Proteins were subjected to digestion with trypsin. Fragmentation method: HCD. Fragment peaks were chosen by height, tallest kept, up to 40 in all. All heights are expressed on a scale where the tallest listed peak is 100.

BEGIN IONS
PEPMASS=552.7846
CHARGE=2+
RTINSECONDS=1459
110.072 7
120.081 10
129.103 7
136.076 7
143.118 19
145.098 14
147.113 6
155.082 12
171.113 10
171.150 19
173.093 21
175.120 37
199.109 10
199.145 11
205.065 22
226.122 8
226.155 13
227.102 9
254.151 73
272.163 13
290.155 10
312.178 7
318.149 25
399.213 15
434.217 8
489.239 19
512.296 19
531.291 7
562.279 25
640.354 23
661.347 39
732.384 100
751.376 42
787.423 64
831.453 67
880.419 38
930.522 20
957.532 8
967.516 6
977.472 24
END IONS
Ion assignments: 175.120 y1 | 312.178 y2 | 399.213 y3 | 512.296 y4 | 640.354 y5 | 787.423 y6 | 957.532 y8 | 205.065 b2 | 318.149 b3 | 254.151 b3-CH4SO | 290.155 a3 | 110.072 imm(H) | 120.081 imm(F)
Best match: M(ox)GIFQLSHR (99%)
Modifications: oxidation on M1 | Formula: C48H77N15O13S | Precursor mass error: +0.0 ppm | Share of listed intensity explained: 36% | Observed mass: 1103.555 Da
Likely interfering peptide: ATVVAVQQMR (2+, m/z 551.80): 173.093 b2 | 272.163 b3 | 434.217 y3 | 562.279 y4 | 661.347 y5 | 732.384 y6 | 831.453 y7 | 930.522 y8